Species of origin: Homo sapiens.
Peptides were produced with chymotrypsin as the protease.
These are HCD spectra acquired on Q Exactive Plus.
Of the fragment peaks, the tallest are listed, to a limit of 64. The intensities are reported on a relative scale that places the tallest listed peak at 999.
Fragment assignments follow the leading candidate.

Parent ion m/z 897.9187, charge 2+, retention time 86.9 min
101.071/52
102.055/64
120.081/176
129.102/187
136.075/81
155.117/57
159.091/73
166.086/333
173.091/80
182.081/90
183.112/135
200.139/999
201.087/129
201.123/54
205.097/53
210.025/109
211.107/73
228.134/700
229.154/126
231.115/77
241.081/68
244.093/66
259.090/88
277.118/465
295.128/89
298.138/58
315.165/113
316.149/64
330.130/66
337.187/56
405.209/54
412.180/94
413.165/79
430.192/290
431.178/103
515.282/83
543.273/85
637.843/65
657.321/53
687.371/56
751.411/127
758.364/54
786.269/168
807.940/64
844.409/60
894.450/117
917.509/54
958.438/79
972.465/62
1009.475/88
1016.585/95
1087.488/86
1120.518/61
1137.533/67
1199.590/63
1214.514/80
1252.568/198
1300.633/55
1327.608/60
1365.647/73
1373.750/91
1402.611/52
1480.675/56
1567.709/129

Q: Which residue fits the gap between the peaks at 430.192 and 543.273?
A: Between the peaks lies a gap of 113.081, matching leucine or isoleucine (L/I), for which the residue mass is 113.084.

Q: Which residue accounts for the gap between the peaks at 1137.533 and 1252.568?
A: Peak-to-peak difference 115.035; matches aspartate (D), residue mass 115.027.

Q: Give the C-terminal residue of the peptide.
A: Phenylalanine (F)

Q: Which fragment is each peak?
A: 101.07 imm. Q, 102.06 imm. E, 120.08 imm. F, 166.09 y1, 173.09 int(TA), 183.11 int(LS-H2O), 200.14 a2, 201.09 int(AE), 201.12 int(LS), 211.11 b2-NH3, 228.13 b2, 241.08 int(EE-H2O), 244.09 int(DQ), 259.09 int(EE), 277.12 y2-H2O, 295.13 y2, 298.14 b3-NH3, 315.17 b3, 316.15 int(LSD), 330.13 int(AEE), 412.18 b4-H2O, 413.17 b4-NH3, 430.19 b4, 431.18 int(SDID), 515.28 a5, 543.27 b5, 894.45 y8, 1009.48 y9, 1120.52 y10-NH3, 1137.53 y10, 1199.59 b11, 1252.57 y11, 1300.63 b12, 1365.65 y12, 1480.68 y13, 1567.71 y14

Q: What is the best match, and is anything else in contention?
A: NLSDIDQDGKLTAEEF
ID confidence: firm, 99%

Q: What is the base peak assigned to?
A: That's a2 at m/z 200.139, in other words the first 2 residues (NL), charge 1+, minus CO.

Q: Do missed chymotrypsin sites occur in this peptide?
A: 2 skipped, after L2 and L11.

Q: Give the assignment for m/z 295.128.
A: Identity of m/z 295.128: y2 - the last 2 residues (EF), charge 1+.